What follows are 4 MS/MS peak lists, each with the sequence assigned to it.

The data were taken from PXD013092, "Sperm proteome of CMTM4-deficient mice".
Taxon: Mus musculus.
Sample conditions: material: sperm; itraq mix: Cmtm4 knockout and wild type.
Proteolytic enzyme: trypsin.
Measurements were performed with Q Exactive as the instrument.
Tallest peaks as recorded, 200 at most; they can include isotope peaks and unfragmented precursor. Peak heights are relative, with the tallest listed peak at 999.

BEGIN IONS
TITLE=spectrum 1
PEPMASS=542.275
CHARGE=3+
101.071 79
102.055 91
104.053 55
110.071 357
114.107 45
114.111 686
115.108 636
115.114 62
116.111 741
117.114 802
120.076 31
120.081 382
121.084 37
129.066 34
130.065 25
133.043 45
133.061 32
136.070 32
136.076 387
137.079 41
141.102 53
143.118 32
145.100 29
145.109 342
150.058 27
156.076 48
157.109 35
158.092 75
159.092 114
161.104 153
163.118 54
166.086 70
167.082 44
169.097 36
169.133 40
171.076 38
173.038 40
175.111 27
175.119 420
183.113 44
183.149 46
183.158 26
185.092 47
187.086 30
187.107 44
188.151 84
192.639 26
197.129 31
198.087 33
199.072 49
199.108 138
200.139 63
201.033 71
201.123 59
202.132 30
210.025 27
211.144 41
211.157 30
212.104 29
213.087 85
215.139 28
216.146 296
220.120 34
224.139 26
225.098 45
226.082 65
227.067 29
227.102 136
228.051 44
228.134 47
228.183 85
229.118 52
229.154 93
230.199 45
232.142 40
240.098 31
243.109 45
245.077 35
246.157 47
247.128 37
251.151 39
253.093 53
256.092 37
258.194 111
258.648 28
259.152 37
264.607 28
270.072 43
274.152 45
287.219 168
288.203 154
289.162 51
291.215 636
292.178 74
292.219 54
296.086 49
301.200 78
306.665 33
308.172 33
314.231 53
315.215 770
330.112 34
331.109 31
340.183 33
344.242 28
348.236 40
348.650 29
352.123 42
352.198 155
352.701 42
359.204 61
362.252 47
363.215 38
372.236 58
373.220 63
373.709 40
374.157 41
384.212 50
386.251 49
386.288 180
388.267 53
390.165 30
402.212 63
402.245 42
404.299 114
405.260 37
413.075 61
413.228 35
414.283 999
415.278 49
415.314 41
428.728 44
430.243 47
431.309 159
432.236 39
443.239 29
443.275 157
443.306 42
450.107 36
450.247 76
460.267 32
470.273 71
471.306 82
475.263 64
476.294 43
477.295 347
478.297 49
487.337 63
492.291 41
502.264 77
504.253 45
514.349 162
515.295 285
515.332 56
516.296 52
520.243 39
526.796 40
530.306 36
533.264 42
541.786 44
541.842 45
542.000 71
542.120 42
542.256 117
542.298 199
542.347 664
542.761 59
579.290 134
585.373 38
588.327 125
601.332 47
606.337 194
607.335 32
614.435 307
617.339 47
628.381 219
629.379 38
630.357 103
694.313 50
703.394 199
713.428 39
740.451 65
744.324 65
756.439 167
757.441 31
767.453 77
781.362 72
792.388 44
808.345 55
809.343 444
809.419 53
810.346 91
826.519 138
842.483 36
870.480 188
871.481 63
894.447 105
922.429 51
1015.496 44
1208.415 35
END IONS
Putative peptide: [iTRAQ4plex]-FASEN[Deamidated]DLPEWK[iTRAQ4plex] (confidence 99%)
Elemental formula: C69[13C]6H109N15[15N]2O23; Intensity explained: 33%; Precursor neutral mass: 1623.803 Da
Assigned peaks:
102.055	imm E
114.107	reporter
114.111	reporter
115.108	reporter
115.114	reporter
116.111	reporter
117.114	reporter
120.081	imm F
121.084	imm F M+1
145.109	whole tag
159.092	imm W
291.215	y1+
292.178	b1+
292.219	y1+ M+1
352.198	y4++
352.701	y4++ M+1
363.215	b2+
432.236	b3-H2O+
450.247	b3+
460.267	y2-NH3+
477.295	y2+
478.297	y2+ M+1
579.290	b4+
588.327	y3-H2O+
606.337	y3+
607.335	y3+ M+1
694.313	b5+
703.394	y4+
809.343	b6+
810.346	b6+ M+1
922.429	b7+

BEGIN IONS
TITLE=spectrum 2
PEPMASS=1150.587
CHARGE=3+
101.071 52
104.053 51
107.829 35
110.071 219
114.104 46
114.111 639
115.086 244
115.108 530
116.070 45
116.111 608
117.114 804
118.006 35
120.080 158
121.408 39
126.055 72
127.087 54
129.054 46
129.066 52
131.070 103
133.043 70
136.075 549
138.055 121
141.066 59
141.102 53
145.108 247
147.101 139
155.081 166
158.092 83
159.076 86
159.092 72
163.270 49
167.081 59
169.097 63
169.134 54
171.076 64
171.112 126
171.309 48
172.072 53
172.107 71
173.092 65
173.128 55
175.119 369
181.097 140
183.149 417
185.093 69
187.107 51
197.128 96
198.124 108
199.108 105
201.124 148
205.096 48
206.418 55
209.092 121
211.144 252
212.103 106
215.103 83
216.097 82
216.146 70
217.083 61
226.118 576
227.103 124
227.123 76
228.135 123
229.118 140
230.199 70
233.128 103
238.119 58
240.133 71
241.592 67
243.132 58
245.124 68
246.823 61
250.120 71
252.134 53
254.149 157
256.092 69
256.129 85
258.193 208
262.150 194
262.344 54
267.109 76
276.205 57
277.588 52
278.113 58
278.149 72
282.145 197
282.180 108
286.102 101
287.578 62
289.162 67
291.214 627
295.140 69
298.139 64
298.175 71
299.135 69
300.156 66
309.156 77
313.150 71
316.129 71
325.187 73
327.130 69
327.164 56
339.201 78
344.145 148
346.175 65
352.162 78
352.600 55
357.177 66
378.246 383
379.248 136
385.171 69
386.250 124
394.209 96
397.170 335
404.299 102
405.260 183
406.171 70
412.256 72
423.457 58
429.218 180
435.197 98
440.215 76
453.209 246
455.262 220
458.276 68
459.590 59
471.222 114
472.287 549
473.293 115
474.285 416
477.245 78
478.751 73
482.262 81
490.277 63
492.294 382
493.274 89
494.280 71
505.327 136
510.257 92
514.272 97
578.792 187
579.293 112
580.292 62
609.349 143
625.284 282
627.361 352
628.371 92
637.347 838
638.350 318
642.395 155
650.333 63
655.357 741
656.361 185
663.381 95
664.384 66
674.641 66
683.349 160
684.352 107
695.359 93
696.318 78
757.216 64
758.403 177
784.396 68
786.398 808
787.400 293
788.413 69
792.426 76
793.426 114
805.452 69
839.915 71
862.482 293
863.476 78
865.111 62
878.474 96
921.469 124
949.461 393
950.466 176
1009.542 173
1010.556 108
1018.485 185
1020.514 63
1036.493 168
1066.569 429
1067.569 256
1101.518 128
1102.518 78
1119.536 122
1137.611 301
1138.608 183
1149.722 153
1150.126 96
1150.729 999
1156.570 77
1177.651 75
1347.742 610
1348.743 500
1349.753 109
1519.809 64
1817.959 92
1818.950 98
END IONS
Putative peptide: [iTRAQ4plex]-LFSYMYSTAPTPQPGTGGTPLAGFGYGLPISR at M+1 (confidence 99%)
Elemental formula: C157[13C]3H238N37[15N]O45S; Intensity explained: 59%; Precursor neutral mass: 3448.739 Da (M+1 peak)
Assigned peaks:
101.071	imm Q
104.053	imm M
114.104	reporter
114.111	reporter
115.108	reporter
116.111	reporter
117.114	reporter
120.080	imm F
127.087	internal-PG-CO
129.066	internal-AG
136.075	imm Y
141.066	internal-GT-H2O
141.102	internal-AP-CO
145.108	whole tag
155.081	internal-PG
158.092	y1-NH3+
159.076	internal-GT
169.097	internal-AP
171.112	internal-GL
173.092	internal-TA
173.128	internal-IS-CO
175.119	y1+
181.097	internal-PT-H2O
183.149	internal-PL-CO
198.124	internal-PQ-CO
199.108	internal-PT
201.124	internal-IS
205.096	internal-GF
211.144	internal-PL
216.097	internal-GTG
226.118	internal-PQ
227.123	internal-PQ M+1
228.135	y4-NH3++
230.199	a1+
238.119	internal-PGT-H2O
245.124	y2-NH3+
256.129	internal-PGT
258.193	b1+
262.150	y2+
278.113	internal-GYG
282.180	internal-PLA
298.175	internal-PIS
309.156	internal-TPQ-H2O
313.150	internal-PGTG
327.164	internal-TPQ
339.201	internal-PLAG
357.177	internal-STAP
405.260	b2+
455.262	y4-NH3+
471.222	internal-PGTGGT
472.287	y4+
473.293	y4+ M+1
474.285	b3-H2O+
492.294	b3+
627.361	a4+
637.347	b4-H2O+
638.350	b4-H2O+ M+1
642.395	y6+
655.357	b4+
656.361	b4+ M+1
758.403	a5+
786.398	b5+
787.400	b5+ M+1
805.452	y7+
862.482	y8+
921.469	a6+
949.461	b6+
950.466	b6+ M+1
1009.542	y9+
1018.485	b7-H2O+
1036.493	b7+
1066.569	y10+
1067.569	y10+ M+1
1119.536	b8-H2O+
1137.611	y11+
1138.608	y11+ M+1
1347.742	y13+
1348.743	y13+ M+1
1349.753	y13+ M+2
1817.959	y19+
1818.950	y19+ M+1

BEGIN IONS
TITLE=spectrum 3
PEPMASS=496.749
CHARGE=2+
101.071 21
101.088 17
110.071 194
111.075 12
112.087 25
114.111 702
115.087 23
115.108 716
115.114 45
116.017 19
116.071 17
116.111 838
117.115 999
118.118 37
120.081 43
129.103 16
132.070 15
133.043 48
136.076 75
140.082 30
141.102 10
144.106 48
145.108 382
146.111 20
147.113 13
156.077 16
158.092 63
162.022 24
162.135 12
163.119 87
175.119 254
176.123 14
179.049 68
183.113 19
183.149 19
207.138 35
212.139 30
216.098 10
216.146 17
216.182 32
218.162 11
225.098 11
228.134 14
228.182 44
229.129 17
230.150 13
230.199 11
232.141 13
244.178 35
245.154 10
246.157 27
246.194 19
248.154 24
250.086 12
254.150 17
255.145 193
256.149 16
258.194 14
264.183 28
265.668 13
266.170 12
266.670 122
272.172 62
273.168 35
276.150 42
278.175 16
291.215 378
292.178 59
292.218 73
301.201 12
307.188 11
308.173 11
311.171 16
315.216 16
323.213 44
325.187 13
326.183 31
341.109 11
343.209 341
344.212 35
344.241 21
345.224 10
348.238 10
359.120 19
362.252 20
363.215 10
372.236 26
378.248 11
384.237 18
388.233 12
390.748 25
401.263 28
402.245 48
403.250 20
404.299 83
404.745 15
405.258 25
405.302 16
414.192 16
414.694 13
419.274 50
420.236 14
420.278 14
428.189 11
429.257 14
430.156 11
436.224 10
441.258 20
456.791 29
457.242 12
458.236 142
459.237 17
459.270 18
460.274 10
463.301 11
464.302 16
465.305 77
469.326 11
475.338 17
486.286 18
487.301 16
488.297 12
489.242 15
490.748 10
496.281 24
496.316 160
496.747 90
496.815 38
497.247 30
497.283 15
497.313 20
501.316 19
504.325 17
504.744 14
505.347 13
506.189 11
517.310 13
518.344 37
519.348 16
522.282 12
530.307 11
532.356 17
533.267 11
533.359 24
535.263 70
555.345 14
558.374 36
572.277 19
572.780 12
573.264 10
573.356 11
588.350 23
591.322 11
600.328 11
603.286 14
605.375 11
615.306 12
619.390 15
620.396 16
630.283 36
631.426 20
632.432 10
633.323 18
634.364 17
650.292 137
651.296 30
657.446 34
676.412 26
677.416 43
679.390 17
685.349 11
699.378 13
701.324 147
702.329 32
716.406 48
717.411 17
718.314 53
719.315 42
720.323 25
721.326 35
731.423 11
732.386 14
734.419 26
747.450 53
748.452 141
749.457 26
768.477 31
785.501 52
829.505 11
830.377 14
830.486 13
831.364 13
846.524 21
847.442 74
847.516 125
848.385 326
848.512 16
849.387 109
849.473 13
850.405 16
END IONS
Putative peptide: [iTRAQ4plex]-FAGDDAPR (confidence 99%)
Elemental formula: C40[13C]3H65N12[15N]O14; Intensity explained: 53%; Precursor neutral mass: 991.483 Da
Assigned peaks:
112.087	imm R-NH3
114.111	reporter
115.108	reporter
115.114	reporter
116.111	reporter
117.115	reporter
118.118	reporter M+1
120.081	imm F
145.108	whole tag
146.111	whole tag M+1
158.092	y1-NH3+
175.119	y1+
176.123	y1+ M+1
255.145	y2-NH3+
256.149	y2-NH3+ M+1
264.183	a1+
272.172	y2+
292.178	b1+
326.183	y3-NH3+
343.209	y3+
344.212	y3+ M+1
359.120	internal-AGDD
363.215	b2+
420.236	b3+
458.236	y4+
459.237	y4+ M+1
496.747	precursor++
497.247	precursor++ M+1
535.263	b4+
573.264	y5+
630.283	y6+
650.292	b5+
651.296	b5+ M+1
701.324	y7+
702.329	y7+ M+1
721.326	b6+

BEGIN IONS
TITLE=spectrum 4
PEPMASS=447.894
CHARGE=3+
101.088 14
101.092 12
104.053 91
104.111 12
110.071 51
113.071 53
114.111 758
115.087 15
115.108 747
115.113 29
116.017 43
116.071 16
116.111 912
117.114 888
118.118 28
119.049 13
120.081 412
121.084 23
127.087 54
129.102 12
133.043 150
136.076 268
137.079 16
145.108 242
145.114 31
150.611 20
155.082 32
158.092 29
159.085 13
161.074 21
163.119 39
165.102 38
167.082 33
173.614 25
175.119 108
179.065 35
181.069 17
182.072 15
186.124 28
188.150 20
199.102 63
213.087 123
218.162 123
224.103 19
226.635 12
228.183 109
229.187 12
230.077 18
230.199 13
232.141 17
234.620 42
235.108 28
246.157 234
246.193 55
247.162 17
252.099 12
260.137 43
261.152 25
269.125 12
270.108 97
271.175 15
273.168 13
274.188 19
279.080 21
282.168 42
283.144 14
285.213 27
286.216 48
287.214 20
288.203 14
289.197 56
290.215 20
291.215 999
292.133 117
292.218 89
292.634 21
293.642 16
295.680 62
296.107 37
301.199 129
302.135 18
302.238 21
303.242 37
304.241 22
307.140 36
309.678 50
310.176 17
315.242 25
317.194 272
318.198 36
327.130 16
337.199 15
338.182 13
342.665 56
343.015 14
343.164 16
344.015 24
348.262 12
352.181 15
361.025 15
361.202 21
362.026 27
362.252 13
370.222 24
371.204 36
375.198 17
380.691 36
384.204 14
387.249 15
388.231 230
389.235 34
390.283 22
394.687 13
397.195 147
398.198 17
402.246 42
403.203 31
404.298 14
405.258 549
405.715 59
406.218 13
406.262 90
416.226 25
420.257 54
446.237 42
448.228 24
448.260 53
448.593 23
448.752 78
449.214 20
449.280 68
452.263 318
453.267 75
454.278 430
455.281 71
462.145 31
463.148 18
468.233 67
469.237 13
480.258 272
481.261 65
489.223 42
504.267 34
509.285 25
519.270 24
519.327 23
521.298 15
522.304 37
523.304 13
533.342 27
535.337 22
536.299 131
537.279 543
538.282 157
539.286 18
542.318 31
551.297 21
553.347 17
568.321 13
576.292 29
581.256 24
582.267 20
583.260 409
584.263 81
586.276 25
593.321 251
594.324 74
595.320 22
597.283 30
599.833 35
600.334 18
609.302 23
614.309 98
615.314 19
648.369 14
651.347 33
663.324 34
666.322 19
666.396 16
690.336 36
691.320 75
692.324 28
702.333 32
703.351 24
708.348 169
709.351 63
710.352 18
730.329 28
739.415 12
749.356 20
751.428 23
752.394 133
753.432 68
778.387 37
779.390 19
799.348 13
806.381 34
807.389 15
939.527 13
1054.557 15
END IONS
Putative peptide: [iTRAQ4plex]-TAYGPN[Deamidated]GMNK[iTRAQ4plex] (confidence 99%)
Elemental formula: C52[13C]6H92N14[15N]2O18S; Intensity explained: 62%; Precursor neutral mass: 1340.660 Da
Assigned peaks:
104.053	imm M
114.111	reporter
115.108	reporter
115.113	reporter
116.111	reporter
117.114	reporter
118.118	reporter M+1
127.087	internal-GP-CO
136.076	imm Y
137.079	imm Y M+1
145.108	whole tag
155.082	internal-GP
213.087	internal-PN[Deamidated]
218.162	a1+
235.108	internal-AY
246.157	b1+
247.162	b1+ M+1
260.137	y3-NH3++
270.108	internal-GPN[Deamidated]
274.188	y1-NH3+
289.197	a2+
291.215	y1+
292.218	y1+ M+1
317.194	b2+
318.198	b2+ M+1
327.130	internal-GPN[Deamidated]G
387.249	y2-H2O+
388.231	y2-NH3+
389.235	y2-NH3+ M+1
394.687	y6-NH3++
403.203	y6++
405.258	y2+
406.262	y2+ M+1
452.263	a3+
453.267	a3+ M+1
480.258	b3+
481.261	b3+ M+1
509.285	a4+
519.270	b4-H2O+
536.299	y3+
537.279	b4+
538.282	b4+ M+1
539.286	b4+ M+2
576.292	y4-NH3+
593.321	y4+
594.324	y4+ M+1
691.320	y5-NH3+
692.324	y5-NH3+ M+1
708.348	y5+
709.351	y5+ M+1
710.352	y5+ M+2
749.356	b6+
778.387	a7+
779.390	a7+ M+1
806.381	b7+
807.389	b7+ M+1